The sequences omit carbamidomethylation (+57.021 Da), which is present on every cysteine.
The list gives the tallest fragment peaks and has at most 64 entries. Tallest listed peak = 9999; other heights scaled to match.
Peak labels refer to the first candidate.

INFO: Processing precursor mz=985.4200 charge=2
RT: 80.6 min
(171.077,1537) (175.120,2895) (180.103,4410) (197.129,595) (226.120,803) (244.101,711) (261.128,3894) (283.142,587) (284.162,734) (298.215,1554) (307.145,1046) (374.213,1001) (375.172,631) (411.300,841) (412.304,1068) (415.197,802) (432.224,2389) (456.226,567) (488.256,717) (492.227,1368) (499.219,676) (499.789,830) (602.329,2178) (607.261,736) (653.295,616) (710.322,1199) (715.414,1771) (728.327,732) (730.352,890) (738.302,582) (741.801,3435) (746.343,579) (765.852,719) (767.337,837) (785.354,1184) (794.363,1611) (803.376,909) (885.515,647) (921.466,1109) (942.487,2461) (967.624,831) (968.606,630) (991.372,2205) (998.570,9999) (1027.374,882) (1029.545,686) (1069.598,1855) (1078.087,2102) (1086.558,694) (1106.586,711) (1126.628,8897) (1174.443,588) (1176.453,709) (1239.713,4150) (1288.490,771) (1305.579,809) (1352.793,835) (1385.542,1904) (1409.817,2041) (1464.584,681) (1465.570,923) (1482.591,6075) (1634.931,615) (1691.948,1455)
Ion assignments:
m/z 307.15: y2 +CK
m/z 492.23: y4 +GQ
m/z 607.26: y5 +D
m/z 738.30: y6 +M
m/z 1027.37: y8 +CE
m/z 1174.44: y9 +F
m/z 1288.49: y10 +N
m/z 1385.54: y11 +P
m/z 1482.59: y12 +P
m/z 741.80: y12^2
m/z 261.13: b2 +LM[Oxidation]
m/z 374.21: b3 +L
m/z 488.26: b4 +N
m/z 1464.58: y12-H2O
m/z 1465.57: y12-NH3
m/z 197.13: b2-CH4SO
m/z 375.17: int M[Oxidation]LN
m/z 456.23: int PPNF
Interpretation: LM[Oxidation]LNPPNFCEMDGQCK
Assignment confidence: 99%
Modifications: oxidation on M2
Elemental formula: C81H128N22O27S4
Monoisotopic mass: 1968.8202 Da
Precursor error: +2.7 ppm
Matched intensity: 26%
Backbone bonds with an ion: 11 of 15
Protein: Antileukoproteinase (SLPI, P03973)
Organism: Homo sapiens
Precursor neutral mass: 1968.825 Da

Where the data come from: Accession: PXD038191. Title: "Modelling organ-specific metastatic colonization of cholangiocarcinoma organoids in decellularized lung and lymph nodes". organism=Homo sapiens. Sample conditions: material: decellularized lung tissue. Enzyme used for proteolysis: trypsin. For these measurements the instrument was Orbitrap Fusion Lumos and fragmentation was done by HCD.